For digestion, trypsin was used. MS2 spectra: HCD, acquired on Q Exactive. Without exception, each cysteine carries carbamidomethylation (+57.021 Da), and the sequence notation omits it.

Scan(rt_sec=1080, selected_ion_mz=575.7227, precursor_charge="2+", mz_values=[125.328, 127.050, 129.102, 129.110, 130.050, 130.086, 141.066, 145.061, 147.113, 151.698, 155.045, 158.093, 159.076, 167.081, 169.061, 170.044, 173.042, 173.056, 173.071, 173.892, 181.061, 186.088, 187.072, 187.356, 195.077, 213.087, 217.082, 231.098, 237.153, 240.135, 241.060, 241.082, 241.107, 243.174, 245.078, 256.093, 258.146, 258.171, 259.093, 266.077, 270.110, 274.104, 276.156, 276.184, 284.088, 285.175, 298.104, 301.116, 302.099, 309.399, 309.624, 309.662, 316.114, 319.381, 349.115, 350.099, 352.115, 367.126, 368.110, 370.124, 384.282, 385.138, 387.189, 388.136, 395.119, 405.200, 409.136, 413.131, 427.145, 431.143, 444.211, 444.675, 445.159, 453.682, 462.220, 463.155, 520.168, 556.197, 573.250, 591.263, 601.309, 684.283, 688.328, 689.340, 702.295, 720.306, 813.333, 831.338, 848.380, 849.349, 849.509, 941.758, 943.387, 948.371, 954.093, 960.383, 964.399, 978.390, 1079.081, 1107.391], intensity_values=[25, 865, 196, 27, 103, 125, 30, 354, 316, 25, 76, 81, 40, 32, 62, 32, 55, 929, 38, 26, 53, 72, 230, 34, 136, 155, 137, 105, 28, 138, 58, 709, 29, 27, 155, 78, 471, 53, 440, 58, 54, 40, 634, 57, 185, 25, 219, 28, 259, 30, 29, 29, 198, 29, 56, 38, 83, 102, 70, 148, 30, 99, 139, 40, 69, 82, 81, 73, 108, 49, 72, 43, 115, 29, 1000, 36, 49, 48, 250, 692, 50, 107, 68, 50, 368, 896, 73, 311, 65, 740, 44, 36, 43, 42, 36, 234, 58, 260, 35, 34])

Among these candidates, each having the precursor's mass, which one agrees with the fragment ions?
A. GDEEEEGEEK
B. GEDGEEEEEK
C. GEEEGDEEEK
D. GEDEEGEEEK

Answer: A (GDEEEEGEEK). b and y ions with a match: 11 for A, 6 for B, 6 for C and 9 for D.

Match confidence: 99%
Annotated peaks:
- 462.220: y4
- 173.056: b2
- 720.306: y6
- 849.349: y7
- 241.082: internal EE-H2O
- 591.263: y5
- 276.156: y2
- 258.146: y2-H2O
- 259.093: internal EE
- 702.295: y6-H2O
- 145.061: a2
- 147.113: y1
- 831.338: y7-H2O
- 978.390: y8
- 302.099: b3
- 573.250: y5-H2O
- 960.383: y8-H2O
- 187.072: internal EG
- 298.104: internal EEG-H2O
- 316.114: internal EEG
- 129.102: y1-H2O
- 284.088: b3-H2O
- 245.078: internal DE
- 370.124: internal EEE-H2O
- 387.189: y3-H2O
- 217.082: internal DE-CO
- 130.086: y1-NH3
- 445.159: internal EEEG
- 231.098: internal EE-CO
- 405.200: y3
- 155.045: b2-H2O
- 413.131: b4-H2O
- 444.211: y4-H2O
- 169.061: internal EG-H2O
- 431.143: b4
- 388.136: internal EEE
- 159.076: internal EG-CO
- 274.104: a3